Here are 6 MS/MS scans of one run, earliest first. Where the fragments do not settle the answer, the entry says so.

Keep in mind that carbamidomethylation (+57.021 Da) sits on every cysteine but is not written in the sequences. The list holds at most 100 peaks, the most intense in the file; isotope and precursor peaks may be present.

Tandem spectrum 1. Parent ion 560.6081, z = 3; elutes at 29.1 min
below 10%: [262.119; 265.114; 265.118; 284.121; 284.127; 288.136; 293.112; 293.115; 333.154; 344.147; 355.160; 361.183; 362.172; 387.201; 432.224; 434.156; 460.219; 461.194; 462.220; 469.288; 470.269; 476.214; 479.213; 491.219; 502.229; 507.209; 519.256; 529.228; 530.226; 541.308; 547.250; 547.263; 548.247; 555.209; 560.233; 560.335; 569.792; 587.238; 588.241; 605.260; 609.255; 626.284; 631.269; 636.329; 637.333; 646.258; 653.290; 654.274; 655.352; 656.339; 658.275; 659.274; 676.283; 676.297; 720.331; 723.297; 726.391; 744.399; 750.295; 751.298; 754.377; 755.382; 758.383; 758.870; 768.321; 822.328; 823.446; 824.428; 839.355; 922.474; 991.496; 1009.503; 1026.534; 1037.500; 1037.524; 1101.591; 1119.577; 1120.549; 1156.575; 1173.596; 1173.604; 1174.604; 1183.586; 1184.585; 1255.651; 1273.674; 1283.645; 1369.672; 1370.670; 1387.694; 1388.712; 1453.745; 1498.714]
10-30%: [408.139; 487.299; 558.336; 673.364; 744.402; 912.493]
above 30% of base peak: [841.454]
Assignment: YEN(+0.98)VFNAPADAPSKR - 99%
Peak labels: 487.299: y4 | 558.336: y5 | 673.364: y6 | 744.399: y7 | 841.454: y8 | 912.493: y9 | 1026.534: y10 | 1173.604: y11 | 1387.694: y13 | 758.870: y14++ | 293.112: b2 | 408.139: b3 | 507.209: b4 | 654.274: b5 | 768.321: b6 | 839.355: b7 | 469.288: y4-H2O | 470.269: y4-NH3 | 541.308: y5-NH3 | 655.352: y6-H2O | 656.339: y6-NH3 | 726.391: y7-H2O | 823.446: y8-H2O | 824.428: y8-NH3 | 1009.503: y10-NH3 | 1156.575: y11-NH3 | 1255.651: y12-NH3 | 1369.672: y13-H2O | 1498.714: y14-H2O | 822.328: b7-NH3 | 265.118: a2 | 479.213: a4 | 626.284: a5 | 262.119: int FN | 333.154: int FNA | 344.147: int EN(+0.98)V | 355.160: int APAD | 362.172: int N(+0.98)VF | 432.224: int VFNA | 476.214: int N(+0.98)VFN | 1174.604: y11 iso1 | 1370.670: y13-H2O iso1

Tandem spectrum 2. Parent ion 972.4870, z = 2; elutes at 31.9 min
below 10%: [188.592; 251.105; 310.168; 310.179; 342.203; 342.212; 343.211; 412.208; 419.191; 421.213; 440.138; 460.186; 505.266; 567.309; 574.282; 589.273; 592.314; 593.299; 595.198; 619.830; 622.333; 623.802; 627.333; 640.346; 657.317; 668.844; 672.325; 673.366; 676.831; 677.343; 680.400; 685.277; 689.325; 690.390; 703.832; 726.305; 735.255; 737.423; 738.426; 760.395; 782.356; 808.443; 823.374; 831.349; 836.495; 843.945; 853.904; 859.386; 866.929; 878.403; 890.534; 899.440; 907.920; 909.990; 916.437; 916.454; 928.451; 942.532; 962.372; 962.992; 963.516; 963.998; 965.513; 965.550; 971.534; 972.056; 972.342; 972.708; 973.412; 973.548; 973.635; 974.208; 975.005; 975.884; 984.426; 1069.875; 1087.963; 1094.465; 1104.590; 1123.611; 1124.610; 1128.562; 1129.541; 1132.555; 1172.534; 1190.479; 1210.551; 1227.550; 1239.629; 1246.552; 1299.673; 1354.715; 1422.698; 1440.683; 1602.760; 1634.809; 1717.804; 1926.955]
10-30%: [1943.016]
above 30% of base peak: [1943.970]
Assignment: IIN(+0.98)YSNDGTQ(+0.98)VGLKEYK - 98%
Peak labels: 310.179: y2 | 567.309: y4 | 680.400: y5 | 737.423: y6 | 836.495: y7 | 965.550: y8 | 1123.611: y10 | 619.830: y11++ | 676.831: y12++ | 1602.760: y14 | 1717.804: y15 | 859.386: y15++ | 342.203: b3 | 505.266: b4 | 878.403: b8 | 1634.809: b15 | 899.440: b16++ | 421.213: y3-H2O | 1422.698: y13-NH3 | 574.282: b5-H2O | 689.325: b6-NH3 | 1246.552: b12-H2O | 1943.970: prec | 738.426: y6 iso1 | 1124.610: y10 iso1

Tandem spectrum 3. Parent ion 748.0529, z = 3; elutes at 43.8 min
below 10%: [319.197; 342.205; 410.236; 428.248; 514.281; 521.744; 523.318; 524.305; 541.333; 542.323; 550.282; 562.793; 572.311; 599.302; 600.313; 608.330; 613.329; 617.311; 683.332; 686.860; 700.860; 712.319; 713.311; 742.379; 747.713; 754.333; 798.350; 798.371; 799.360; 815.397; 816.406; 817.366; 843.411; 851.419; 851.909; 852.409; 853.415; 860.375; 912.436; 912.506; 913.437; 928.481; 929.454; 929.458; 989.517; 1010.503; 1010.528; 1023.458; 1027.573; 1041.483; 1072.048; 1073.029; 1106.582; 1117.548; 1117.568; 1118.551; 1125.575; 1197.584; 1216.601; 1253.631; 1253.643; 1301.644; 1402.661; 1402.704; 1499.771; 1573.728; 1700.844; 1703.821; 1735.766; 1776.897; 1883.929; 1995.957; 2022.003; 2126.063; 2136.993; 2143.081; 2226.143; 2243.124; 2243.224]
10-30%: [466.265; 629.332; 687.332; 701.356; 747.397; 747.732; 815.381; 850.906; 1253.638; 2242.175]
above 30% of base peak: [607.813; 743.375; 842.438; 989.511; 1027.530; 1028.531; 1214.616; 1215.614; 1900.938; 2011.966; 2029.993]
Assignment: VIQSIKN(+0.98)EDPQFVNYFTAK - 50%; VIQSIKNEDPQFVNYFTAK picked at isotope +1 - 30%; another sequence or form - 20%
Peak labels (first sequence): 319.197: y3 | 466.265: y4 | 629.332: y5 | 743.375: y6 | 842.438: y7 | 989.511: y8 | 1117.568: y9 | 1214.616: y10 | 607.813: y10++ | 1573.728: y13 | 851.419: y14++ | 2029.993: y17 | 2143.081: y18 | 1072.048: y18++ | 428.248: b4 | 541.333: b5 | 1125.575: b10 | 1253.638: b11 | 700.860: b12++ | 1499.771: b13 | 1776.897: b15 | 550.282: y9-H2O++ | 1197.584: y10-NH3 | 599.302: y10-NH3++ | 1883.929: y16-H2O | 2011.966: y17-H2O | 2126.063: y18-NH3 | 410.236: b4-H2O | 523.318: b5-H2O | 524.305: b5-NH3 | 1010.503: b9-H2O | 742.379: prec-NH3+++ | 701.356: b12++ iso1 | 1215.614: y10 iso1

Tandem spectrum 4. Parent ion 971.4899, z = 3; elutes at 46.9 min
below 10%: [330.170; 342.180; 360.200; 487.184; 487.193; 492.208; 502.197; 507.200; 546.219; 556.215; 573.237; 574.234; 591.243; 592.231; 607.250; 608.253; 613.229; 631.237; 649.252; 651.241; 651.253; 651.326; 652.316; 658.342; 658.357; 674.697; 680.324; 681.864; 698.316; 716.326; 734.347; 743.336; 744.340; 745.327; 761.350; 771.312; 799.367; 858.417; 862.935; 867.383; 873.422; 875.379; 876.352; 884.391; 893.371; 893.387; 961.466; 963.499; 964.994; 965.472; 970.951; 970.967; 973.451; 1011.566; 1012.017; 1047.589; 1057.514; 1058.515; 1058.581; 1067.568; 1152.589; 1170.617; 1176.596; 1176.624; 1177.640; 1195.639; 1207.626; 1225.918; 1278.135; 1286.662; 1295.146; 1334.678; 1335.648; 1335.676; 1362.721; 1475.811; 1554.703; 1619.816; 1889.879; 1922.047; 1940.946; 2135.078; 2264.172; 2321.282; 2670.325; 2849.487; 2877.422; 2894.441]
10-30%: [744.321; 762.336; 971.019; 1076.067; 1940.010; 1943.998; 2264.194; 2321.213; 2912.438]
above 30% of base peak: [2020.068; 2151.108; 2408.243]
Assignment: EIN(+0.98)M(+15.99)SGIMPGNYIISVETQTQTVNKK - 65%; EINM(+15.99)SGIMPGNYIISVETQTQTVNKK picked at isotope +1 - 25%
Peak labels (first sequence): 1047.589: y9 | 1176.624: y10 | 1362.721: y12 | 681.864: y12++ | 1475.811: y13 | 2020.068: y18 | 2151.108: y19 | 1076.067: y19++ | 2264.194: y20 | 2321.213: y21 | 2408.243: y22 | 1278.135: y23++ | 2670.325: y24 | 1335.648: y24++ | 592.231: b5 | 649.252: b6 | 762.336: b7 | 893.371: b8 | 1152.589: y21-NH3++ | 1195.639: y22-H2O++ | 487.184: b4-H2O | 631.237: b6-H2O | 744.321: b7-H2O | 875.379: b8-H2O | 876.352: b8-NH3 | 330.170: a3 | 965.472: prec-H2O+++ | 2912.438: prec | 658.357: int PGNYII | 745.327: b7-H2O iso1

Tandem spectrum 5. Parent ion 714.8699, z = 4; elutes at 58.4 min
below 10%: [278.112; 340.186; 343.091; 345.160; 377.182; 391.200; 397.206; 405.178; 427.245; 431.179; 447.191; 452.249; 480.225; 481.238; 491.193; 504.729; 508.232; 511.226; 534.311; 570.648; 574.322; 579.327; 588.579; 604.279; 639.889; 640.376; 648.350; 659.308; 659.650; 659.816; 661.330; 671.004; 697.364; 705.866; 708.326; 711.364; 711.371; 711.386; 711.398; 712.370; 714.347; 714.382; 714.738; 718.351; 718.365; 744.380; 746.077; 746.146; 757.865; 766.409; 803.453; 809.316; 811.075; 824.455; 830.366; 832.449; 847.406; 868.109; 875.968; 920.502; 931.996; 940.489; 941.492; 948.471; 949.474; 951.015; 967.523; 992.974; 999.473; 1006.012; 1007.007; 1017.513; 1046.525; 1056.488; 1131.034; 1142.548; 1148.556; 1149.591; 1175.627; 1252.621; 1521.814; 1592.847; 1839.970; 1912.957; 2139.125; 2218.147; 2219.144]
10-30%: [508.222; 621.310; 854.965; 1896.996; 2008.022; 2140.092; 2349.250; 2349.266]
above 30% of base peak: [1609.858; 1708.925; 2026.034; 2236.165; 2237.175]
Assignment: MVNYIPIEGMVSQ(+0.98)NVLN(+0.98)KIHNIEAK - 40%; MVNYIPIEGMVSQN(+0.98)VLN(+0.98)KIHNIEAK - 35%; MVNYIPIEGMVSQ(+0.98)N(+0.98)VLNKIHNIEAK - 15%
Peak labels (first sequence): 574.322: y5 | 711.371: y6 | 824.455: y7 | 640.376: y11++ | 427.245: y11+++ | 1609.858: y14 | 1708.925: y15 | 854.965: y15++ | 1839.970: y16 | 920.502: y16++ | 1896.996: y17 | 2026.034: y18 | 2139.125: y19 | 2236.165: y20 | 2349.250: y21 | 345.160: b3 | 508.222: b4 | 621.310: b5 | 718.365: b6 | 1017.513: b9 | 1148.556: b10 | 1592.847: y14-NH3 | 940.489: y17-NH3++ | 2008.022: y18-H2O | 2218.147: y20-H2O | 491.193: b4-NH3 | 604.279: b5-NH3 | 278.112: int NY | 340.186: int PIE | 377.182: int VNY | 391.200: int NYI | 447.191: int MVSQ(+0.98) | 2219.144: y20-H2O iso1 | 2237.175: y20 iso1

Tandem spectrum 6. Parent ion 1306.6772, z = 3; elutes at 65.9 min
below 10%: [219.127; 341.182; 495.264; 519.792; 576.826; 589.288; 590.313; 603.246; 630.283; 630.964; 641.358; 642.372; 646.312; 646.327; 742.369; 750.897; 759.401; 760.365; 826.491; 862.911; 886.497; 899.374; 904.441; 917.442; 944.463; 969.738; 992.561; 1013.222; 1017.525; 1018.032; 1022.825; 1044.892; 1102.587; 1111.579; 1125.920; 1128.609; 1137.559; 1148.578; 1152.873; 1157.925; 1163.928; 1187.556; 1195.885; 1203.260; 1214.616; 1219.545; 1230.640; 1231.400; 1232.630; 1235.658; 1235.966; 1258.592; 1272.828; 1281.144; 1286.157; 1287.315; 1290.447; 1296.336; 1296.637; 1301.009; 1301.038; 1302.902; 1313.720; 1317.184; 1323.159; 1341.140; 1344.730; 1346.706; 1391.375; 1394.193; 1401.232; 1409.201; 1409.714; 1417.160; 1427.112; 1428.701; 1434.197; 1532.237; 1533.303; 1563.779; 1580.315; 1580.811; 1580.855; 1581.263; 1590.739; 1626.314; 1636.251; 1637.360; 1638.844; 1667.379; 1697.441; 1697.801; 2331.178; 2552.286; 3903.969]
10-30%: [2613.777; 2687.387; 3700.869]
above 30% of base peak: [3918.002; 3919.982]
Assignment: RVLNALQ(+0.98)QNIANYEQQFGEIKEVEPFVLGASNVQA - 25%; RVLNALQQ(+0.98)NIANYEQQFGEIKEVEPFVLGASNVQA - 20%; RVLNALQQN(+0.98)IANYEQQFGEIKEVEPFVLGASNVQA - 20%; RVLN(+0.98)ALQQNIANYEQQFGEIKEVEPFVLGASNVQA - 15%; another sequence or form - 20%
Peak labels (first sequence): 589.288: y6 | 646.312: y7 | 759.401: y8 | 1102.587: y11 | 1017.525: y19++ | 1626.314: y29++ | 519.792: b9++ | 2331.178: b20 | 2687.387: b23 | 1580.315: b27++ | 3700.869: b33 | 742.369: y8-NH3 | 1214.616: y12-NH3 | 1286.157: b22-NH3++ | 1301.009: prec-NH3+++ | 3918.002: prec | 1018.032: y19++ iso1 | 1580.811: b27++ iso1

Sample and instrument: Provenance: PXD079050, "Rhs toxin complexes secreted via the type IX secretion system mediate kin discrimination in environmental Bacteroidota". The sample derives from Chryseobacterium nematophagum. Overnight culture supernatants were filtered and proteins precipitated with TCA, then digested with trypsin by FASP. Peptides were run by nanoLC on a C18 Aurora column coupled to a timsTOF HT in DDA-PASEF mode. Sample details: material: culture supernatant (secreted proteins); genotype: wild type; time: overnight culture; extract: TCA precipitation. The protease used was trypsin. MS/MS acquired on timsTOF HT.